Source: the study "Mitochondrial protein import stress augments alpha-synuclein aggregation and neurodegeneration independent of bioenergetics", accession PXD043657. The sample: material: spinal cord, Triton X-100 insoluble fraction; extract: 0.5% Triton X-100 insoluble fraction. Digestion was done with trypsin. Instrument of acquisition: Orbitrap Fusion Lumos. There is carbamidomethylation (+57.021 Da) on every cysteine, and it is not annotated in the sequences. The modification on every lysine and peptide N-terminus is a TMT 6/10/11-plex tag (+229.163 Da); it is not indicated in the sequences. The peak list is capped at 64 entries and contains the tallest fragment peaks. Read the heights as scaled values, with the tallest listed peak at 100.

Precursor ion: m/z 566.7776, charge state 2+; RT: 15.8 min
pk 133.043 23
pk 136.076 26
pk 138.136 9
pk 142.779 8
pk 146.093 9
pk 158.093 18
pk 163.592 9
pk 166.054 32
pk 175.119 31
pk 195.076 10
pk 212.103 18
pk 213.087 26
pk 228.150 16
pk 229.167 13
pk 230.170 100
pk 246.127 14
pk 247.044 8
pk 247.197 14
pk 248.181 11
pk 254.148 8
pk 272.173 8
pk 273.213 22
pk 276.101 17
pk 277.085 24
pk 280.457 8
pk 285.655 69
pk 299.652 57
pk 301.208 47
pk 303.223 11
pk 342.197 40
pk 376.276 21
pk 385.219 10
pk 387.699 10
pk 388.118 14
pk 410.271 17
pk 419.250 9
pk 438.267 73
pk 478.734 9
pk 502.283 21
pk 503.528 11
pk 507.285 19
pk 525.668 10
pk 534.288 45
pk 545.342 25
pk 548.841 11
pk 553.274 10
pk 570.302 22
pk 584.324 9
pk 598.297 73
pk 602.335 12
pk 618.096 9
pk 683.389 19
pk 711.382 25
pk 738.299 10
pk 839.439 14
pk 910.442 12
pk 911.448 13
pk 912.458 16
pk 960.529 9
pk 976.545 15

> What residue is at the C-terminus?
The residue is methionine (M).

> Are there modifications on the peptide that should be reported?
Yes, the peptide carries oxidation on M7.

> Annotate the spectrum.
166.054,y1+ +M(+15.99)
301.208,b1+ +A
438.267,b2+ +H
598.297,b3+ +C
711.382,b4+ +I
839.439,b5+ +Q
276.101,y2-H2O+
277.085,y2-NH3+
273.213,a1+
410.271,a2+
570.302,a3+
683.389,a4+
133.043,immonium C(cam)
230.170,whole tag

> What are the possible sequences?
AHCIQQM(+15.99)
How sure: 0.99
Other candidates: nothing close

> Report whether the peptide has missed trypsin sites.
There are none.